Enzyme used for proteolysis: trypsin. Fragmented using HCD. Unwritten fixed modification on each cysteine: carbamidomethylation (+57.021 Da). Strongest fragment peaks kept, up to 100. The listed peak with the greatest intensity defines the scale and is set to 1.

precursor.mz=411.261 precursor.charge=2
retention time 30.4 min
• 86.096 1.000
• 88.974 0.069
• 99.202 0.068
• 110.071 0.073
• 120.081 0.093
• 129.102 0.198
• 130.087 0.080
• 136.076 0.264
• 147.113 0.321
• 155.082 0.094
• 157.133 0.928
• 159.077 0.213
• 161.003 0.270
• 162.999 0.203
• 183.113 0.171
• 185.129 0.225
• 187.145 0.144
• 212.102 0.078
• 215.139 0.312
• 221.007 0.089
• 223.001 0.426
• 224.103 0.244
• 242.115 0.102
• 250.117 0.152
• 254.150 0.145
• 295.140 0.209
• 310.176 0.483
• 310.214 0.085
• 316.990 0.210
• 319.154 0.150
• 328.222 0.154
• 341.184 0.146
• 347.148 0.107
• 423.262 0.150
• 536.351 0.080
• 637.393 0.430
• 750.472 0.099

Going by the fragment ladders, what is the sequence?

With m/z 411.261 and charge 2+, the precursor has a neutral mass of 820.507 Da.

y series, reading in from the C-terminus, initial value water plus a proton (19.018):
y1 147.113: +128.095 = K
y2 310.176: +163.063 = Y
y3 423.262: +113.086 = L/I
y4 536.351: +113.089 = L/I
y5 637.393: +101.042 = T
y6 750.472: +113.079 = L/I
What remains between the final y ion and the whole peptide (MH+)? 71.04 = A

Match: ALTLIYK, calculated mass 820.506 Da. The masses do not tell L from I, so that choice is not read from the ladders.

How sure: 99%
Annotation:
86.096 → immonium L/I
129.102 → y1-H2O
130.087 → y1-NH3
136.076 → immonium Y
147.113 → y1
157.133 → a2
185.129 → b2
187.145 → internal-LT-CO
215.139 → internal-LT
310.176 → y2
310.214 → internal-LTL-H2O
328.222 → internal-LTL
423.262 → y3
536.351 → y4
637.393 → y5
750.472 → y6